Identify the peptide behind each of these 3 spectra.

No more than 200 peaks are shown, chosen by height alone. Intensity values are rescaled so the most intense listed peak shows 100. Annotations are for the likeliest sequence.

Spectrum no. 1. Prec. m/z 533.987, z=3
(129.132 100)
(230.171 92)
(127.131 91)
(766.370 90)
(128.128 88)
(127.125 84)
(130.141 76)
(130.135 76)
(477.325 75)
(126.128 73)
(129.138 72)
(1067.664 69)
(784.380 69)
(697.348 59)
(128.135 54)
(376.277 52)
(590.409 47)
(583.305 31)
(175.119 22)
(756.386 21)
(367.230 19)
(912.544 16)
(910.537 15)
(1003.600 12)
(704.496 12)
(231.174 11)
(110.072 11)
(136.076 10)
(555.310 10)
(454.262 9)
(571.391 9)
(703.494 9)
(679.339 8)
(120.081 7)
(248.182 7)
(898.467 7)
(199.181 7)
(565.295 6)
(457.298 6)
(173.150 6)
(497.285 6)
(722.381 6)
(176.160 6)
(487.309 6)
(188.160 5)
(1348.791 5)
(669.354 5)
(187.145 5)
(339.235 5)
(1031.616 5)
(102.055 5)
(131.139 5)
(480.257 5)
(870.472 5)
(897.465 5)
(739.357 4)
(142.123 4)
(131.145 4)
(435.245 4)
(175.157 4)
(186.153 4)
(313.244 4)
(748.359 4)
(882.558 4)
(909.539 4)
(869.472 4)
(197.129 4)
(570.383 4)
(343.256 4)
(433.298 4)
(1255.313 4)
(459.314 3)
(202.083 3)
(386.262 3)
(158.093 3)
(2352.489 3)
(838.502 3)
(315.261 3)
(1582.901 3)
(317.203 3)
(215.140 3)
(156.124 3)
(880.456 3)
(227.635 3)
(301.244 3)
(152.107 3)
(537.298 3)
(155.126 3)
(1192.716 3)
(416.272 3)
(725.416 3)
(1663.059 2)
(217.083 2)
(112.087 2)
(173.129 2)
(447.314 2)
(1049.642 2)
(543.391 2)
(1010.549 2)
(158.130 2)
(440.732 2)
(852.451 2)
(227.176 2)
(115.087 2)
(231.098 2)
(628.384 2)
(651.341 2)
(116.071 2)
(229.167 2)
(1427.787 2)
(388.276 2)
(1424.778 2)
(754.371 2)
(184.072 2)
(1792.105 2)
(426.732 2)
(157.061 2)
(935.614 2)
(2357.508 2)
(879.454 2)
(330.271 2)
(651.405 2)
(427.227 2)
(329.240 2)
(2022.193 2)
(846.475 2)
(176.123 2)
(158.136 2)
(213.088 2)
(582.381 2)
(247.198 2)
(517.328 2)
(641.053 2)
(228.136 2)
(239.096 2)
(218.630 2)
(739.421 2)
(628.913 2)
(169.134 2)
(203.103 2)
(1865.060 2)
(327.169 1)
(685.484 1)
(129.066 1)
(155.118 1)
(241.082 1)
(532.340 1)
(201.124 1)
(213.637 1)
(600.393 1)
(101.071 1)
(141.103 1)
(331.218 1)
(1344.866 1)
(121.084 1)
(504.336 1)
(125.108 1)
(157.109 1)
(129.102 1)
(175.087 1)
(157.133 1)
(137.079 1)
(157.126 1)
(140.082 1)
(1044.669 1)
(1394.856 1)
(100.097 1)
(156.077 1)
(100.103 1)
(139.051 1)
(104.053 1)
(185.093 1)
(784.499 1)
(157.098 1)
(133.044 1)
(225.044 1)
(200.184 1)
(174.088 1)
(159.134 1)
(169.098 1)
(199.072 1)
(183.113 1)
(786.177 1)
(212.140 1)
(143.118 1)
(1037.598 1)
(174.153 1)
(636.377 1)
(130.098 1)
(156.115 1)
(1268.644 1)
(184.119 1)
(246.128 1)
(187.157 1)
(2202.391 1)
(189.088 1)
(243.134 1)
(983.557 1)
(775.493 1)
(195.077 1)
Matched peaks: 102.06 [imm(E)], 110.07 [imm(H)], 126.13 [reporter], 127.13 [reporter], 127.13 [reporter], 128.13 [reporter], 128.14 [reporter], 129.13 [reporter], 129.14 [reporter], 130.14 [reporter], 130.14 [reporter], 131.14 [reporter], 131.15 [reporter], 173.13 [SL-CO internal], 174.09 [NS-CO internal], 183.11 [SL-H2O internal], 184.07 [NS-H2O internal], 187.15 [LT-CO internal], 189.09 [SE-CO internal], 197.13 [LT-H2O internal], 199.07 [SE-H2O internal], 199.18 [LL-CO internal], 200.18 [LL-CO internal isotope], 201.12 [SL internal], 202.08 [NS internal], 215.14 [LT internal], 217.08 [SE internal], 218.63 [b2-H2O 2+], 227.18 [LL internal], 227.64 [b2 2+], 228.14 [b2 2+ isotope], 230.17 [tag ion], 231.17 [tag ion isotope], 339.24 [a1], 367.23 [b1], 376.28 [y1], 454.26 [b2], 459.31 [y2-H2O], 477.33 [y2], 555.31 [a3], 565.30 [b3-H2O], 583.31 [b3], 590.41 [y3], 669.35 [a4], 679.34 [b4-H2O], 685.48 [y4-H2O], 697.35 [b4], 703.49 [y4], 756.39 [a5], 766.37 [b5-H2O], 784.38 [b5], 869.47 [a6], 879.45 [b6-H2O], 897.47 [b6], 1010.55 [b7]
Assignment: [TMT6plex]-HSENSLLLTK[TMT6plex]
How sure: very strong, 99%
Other possibilities: nothing close
Mods: a TMT 6/10/11-plex tag on the N-terminus and a TMT 6/10/11-plex tag on K10

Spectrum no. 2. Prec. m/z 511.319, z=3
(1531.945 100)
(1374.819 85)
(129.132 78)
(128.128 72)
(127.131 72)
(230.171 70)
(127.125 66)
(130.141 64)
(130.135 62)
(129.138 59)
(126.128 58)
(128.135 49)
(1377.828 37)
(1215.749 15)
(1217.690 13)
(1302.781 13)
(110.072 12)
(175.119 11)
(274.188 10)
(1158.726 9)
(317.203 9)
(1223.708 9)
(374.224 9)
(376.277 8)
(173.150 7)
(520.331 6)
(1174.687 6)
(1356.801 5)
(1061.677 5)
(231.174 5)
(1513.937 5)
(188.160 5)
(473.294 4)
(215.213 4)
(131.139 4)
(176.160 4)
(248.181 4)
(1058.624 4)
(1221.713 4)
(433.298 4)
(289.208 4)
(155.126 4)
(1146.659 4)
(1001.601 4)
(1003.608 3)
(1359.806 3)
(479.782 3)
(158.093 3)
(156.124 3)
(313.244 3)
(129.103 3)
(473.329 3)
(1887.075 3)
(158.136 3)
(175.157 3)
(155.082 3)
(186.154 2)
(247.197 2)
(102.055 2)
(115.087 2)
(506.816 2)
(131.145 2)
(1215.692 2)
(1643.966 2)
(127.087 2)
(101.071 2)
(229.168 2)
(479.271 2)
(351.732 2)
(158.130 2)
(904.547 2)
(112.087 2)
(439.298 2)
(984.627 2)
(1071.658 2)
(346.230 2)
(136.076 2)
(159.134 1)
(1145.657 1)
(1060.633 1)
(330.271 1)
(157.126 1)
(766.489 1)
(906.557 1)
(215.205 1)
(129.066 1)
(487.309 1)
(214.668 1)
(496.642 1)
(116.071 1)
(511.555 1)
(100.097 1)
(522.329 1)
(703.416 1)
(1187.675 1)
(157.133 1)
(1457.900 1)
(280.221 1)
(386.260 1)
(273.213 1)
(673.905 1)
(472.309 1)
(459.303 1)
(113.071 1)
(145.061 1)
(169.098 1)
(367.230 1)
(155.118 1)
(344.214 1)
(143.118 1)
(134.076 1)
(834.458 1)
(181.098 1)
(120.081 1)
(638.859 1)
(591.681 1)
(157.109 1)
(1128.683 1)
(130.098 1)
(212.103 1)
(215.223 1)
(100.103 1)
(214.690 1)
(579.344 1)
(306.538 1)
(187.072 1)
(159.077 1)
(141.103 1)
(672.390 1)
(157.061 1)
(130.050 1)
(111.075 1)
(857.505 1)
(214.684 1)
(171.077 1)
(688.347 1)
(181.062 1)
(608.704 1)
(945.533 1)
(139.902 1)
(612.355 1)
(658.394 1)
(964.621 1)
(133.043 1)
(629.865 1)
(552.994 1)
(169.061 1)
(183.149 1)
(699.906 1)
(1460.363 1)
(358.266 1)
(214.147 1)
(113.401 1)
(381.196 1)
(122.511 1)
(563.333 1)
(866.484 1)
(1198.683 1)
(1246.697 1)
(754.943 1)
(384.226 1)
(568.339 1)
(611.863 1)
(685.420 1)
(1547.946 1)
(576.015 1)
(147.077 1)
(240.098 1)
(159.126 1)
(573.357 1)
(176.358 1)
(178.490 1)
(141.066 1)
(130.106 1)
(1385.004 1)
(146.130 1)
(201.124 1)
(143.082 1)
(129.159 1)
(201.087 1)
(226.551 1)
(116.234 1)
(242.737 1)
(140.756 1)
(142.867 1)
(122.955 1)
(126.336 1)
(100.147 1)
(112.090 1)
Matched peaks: 126.13 [reporter], 127.13 [reporter], 127.13 [reporter], 128.13 [reporter], 128.14 [reporter], 129.13 [reporter], 129.14 [reporter], 130.14 [reporter], 130.14 [reporter], 131.14 [reporter], 131.15 [reporter], 230.17 [tag ion], 231.17 [tag ion isotope], 289.21 [a1], 317.20 [b1], 346.23 [a2], 358.27 [y1-H2O], 374.22 [b2], 376.28 [y1], 433.30 [y2], 439.30 [y4 2+], 506.82 [b6 2+], 520.33 [y3], 964.62 [y5], 1061.68 [y6], 1158.73 [y7], 1215.75 [y8], 1531.95 [parent]
Assignment: [TMT6plex]-SGPPSK[TMT6plex]SGK[TMT6plex]
How sure: strong, 90%
Other possibilities: nothing close
Mods: a TMT 6/10/11-plex tag on the N-terminus, a TMT 6/10/11-plex tag on K6 and a TMT 6/10/11-plex tag on K9

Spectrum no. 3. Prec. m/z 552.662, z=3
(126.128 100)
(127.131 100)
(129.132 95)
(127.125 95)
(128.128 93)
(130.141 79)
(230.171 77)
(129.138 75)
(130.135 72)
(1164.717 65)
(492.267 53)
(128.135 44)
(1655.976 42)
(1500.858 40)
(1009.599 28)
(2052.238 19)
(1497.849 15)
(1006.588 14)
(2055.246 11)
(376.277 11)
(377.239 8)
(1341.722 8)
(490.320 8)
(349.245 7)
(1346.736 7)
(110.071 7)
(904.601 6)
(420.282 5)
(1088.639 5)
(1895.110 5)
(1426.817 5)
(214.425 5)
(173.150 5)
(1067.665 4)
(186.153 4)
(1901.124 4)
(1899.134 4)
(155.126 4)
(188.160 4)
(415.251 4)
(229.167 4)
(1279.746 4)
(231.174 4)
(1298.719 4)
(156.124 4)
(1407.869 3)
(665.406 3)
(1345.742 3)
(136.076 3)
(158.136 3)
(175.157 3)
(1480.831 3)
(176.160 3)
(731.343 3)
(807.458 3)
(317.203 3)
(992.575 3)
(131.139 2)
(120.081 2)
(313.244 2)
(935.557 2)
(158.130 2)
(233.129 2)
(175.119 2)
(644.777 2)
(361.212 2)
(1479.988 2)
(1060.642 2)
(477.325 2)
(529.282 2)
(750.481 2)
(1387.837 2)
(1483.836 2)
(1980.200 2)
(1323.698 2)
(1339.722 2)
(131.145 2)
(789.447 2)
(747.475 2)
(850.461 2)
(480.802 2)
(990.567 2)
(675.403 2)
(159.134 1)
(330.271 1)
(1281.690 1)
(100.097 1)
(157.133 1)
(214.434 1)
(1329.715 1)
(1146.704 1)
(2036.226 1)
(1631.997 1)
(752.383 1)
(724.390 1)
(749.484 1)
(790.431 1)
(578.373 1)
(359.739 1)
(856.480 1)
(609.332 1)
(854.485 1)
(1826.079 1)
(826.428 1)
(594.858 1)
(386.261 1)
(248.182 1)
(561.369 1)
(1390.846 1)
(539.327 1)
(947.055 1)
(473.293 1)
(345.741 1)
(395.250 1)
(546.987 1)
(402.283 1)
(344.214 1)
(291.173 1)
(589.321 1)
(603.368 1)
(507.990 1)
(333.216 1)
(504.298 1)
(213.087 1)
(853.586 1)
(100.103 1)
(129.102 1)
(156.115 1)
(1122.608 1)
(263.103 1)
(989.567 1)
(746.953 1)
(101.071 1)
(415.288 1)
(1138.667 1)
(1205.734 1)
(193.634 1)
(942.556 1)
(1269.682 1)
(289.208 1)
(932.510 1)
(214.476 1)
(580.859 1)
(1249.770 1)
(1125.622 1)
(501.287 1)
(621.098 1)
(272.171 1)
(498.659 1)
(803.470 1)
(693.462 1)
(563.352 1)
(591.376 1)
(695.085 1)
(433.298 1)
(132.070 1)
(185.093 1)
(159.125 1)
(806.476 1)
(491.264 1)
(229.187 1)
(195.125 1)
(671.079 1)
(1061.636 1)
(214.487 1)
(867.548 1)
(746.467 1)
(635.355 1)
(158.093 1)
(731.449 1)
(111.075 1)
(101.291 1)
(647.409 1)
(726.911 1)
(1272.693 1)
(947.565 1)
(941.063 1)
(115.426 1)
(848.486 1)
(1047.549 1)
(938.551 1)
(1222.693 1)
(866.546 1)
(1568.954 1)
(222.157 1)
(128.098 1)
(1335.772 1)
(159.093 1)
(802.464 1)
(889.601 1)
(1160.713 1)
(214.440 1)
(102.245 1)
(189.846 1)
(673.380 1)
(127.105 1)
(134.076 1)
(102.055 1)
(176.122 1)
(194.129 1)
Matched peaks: 120.08 [imm(F)], 126.13 [reporter], 127.13 [reporter], 127.13 [reporter], 128.13 [reporter], 128.14 [reporter], 129.13 [reporter], 129.14 [reporter], 130.14 [reporter], 130.14 [reporter], 131.14 [reporter], 131.15 [reporter], 136.08 [imm(Y)], 230.17 [tag ion], 231.17 [tag ion isotope], 349.25 [a1], 376.28 [y1], 377.24 [b1], 473.29 [y2-NH3], 490.32 [y2], 492.27 [b2], 546.99 [parent-NH3 3+], 589.32 [b3], 675.40 [PYGK[TMT6plex] internal], 724.39 [a4], 752.38 [b4], 789.45 [PYGK[TMT6plex]N internal], 904.60 [y4], 1067.67 [y5], 1164.72 [y6], 1279.75 [y7], 1655.98 [parent]
Assignment: [TMT6plex]-FDPYGK[TMT6plex]NK[TMT6plex]
How sure: very strong, 99%
Other possibilities: nothing close
Mods: a TMT 6/10/11-plex tag on the N-terminus, a TMT 6/10/11-plex tag on K6 and a TMT 6/10/11-plex tag on K8

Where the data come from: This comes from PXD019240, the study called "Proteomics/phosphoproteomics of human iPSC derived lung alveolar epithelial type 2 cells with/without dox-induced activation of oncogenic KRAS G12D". The biological source of the sample is Homo sapiens. The proteins underwent trypsin digestion. The mass spectrometer used for acquisition was Q Exactive HF-X. The peak lists were processed by MaxQuant, which moves fragments of known charge to their 1+ m/z.